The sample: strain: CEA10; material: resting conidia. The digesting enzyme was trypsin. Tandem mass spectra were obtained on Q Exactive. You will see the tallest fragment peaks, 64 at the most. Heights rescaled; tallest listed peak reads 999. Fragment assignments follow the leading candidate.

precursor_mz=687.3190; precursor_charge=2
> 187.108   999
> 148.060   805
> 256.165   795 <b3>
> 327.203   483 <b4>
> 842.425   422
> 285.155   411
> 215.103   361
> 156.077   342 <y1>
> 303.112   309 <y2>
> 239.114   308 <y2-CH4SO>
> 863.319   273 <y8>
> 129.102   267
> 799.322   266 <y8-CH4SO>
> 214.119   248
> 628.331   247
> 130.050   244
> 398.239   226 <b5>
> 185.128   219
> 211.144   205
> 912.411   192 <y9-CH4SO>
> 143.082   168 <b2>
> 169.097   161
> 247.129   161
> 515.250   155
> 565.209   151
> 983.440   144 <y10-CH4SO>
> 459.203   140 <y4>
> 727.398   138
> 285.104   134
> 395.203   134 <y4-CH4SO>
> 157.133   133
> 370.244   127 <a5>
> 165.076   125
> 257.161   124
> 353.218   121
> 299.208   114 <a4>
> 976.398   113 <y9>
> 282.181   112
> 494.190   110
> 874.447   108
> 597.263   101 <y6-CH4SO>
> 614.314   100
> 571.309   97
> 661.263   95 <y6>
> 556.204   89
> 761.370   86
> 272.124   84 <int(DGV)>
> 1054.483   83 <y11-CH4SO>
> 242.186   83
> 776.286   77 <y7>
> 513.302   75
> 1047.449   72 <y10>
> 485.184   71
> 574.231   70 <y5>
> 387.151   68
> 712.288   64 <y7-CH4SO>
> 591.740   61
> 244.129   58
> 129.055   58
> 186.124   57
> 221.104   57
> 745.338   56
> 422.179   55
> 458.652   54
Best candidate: AAIAALSDSDGVM[+15.9949]H
Probability correct: 99%
Mods: oxidation on M13
Calculated mass: 1372.6293 Da
Error: -4.2 ppm
Cleavages seen: 11 of 13
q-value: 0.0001
Protein match: Glycosyl hydrolase, putative (AFUA_2G00680, Q4WIT8)
Order not shown by the fragments: G11-V12